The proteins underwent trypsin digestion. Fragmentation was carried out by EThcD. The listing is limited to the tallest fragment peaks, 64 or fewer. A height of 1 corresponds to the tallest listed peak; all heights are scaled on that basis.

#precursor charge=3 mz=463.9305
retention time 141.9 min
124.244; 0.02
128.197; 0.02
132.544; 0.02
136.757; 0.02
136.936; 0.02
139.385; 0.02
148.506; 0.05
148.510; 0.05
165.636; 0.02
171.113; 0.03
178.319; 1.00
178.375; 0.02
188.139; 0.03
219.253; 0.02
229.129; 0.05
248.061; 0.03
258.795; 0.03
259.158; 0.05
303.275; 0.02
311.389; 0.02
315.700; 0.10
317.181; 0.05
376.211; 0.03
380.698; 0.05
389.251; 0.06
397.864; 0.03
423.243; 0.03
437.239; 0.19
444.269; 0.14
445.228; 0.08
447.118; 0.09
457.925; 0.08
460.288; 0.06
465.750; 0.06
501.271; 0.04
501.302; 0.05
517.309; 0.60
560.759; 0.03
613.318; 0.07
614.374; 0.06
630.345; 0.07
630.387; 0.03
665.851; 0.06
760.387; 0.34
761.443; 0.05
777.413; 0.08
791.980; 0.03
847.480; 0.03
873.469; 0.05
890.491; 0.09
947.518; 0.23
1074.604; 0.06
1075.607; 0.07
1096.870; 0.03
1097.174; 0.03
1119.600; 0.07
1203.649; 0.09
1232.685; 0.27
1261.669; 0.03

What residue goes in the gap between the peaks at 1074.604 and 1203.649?
They sit 129.045 apart, and that matches glutamate (E) (residue mass 129.043).

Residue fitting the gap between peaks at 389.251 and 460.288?
gap=71.037; residue=alanine (A); residue mass=71.037

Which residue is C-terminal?
Arginine (R)

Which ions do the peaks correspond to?
389.25: y3, 460.29: y4, 517.31: y5, 259.16: y5^2, 630.39: y6, 315.70: y6^2, 444.27: z4, 614.37: z6, 761.44: z7, 1074.60: z10, 1203.65: z11, 171.11: b2, 613.32: b6, 760.39: b7, 873.47: b8, 188.14: c2, 317.18: c3, 501.30: c5, 630.35: c6, 777.41: c7, 890.49: c8, 947.52: c9, 1119.60: c11, 1232.69: c12, 1075.61: z10+H, 1261.67: z12+H, 457.93: prec-H2O^3

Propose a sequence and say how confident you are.
LGELAEFLGATLR
Match confidence: 99%